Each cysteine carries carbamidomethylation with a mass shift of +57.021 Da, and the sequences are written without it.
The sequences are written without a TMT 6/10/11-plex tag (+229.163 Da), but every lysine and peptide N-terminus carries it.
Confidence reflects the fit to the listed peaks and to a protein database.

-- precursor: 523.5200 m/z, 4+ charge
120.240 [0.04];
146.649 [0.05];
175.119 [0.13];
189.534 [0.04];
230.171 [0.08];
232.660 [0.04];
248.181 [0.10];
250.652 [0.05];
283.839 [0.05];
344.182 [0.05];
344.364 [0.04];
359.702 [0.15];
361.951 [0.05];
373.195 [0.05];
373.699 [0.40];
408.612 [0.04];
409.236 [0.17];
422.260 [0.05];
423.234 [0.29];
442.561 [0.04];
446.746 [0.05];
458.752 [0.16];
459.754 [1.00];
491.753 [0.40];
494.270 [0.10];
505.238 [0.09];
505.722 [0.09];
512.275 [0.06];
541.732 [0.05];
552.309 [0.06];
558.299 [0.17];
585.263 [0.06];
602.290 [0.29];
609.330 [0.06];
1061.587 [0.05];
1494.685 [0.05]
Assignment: GHQGHVAAGAVSSTPSNER (prob. 0.99)
Modifications: only the fixed ones; Formula: C83[13C]4H140N29[15N]O30; Share of listed intensity explained: 41%; Bonds covered: 10 of 18; Neutral mass: 2090.051 Da; Stretches of unproven order: G1-Q3, G9-A10, V11-T14, S16-E18
Annotated peaks:
120.240 [0.04] (?);
146.649 [0.05] (?);
175.119 [0.13] (y1);
189.534 [0.04] (?);
230.171 [0.08] (whole tag);
232.660 [0.04] (?);
248.181 [0.10] (?);
250.652 [0.05] (?);
283.839 [0.05] (?);
344.182 [0.05] (?);
344.364 [0.04] (?);
359.702 [0.15] (?);
361.951 [0.05] (?);
373.195 [0.05] (?);
373.699 [0.40] (b5²⁺);
408.612 [0.04] (?);
409.236 [0.17] (?);
422.260 [0.05] (?);
423.234 [0.29] (b6²⁺);
442.561 [0.04] (?);
446.746 [0.05] (?);
458.752 [0.16] (b7²⁺);
459.754 [1.00] (?);
491.753 [0.40] (?);
494.270 [0.10] (b8²⁺);
505.238 [0.09] (y4);
505.722 [0.09] (?);
512.275 [0.06] (?);
541.732 [0.05] (?);
552.309 [0.06] (b3);
558.299 [0.17] (b10²⁺);
585.263 [0.06] (y5-NH3);
602.290 [0.29] (y5);
609.330 [0.06] (b4);
1061.587 [0.05] (?);
1494.685 [0.05] (?)

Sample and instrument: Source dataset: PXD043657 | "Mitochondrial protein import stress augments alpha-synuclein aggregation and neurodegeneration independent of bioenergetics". Sample from Mus musculus. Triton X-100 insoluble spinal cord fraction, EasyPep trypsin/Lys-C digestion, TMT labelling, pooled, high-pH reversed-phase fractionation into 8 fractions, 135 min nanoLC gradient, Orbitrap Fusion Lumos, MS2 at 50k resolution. Sample conditions: material: spinal cord, Triton X-100 insoluble fraction; extract: 0.5% Triton X-100 insoluble fraction. Digest: trypsin. MS used: Orbitrap Fusion Lumos.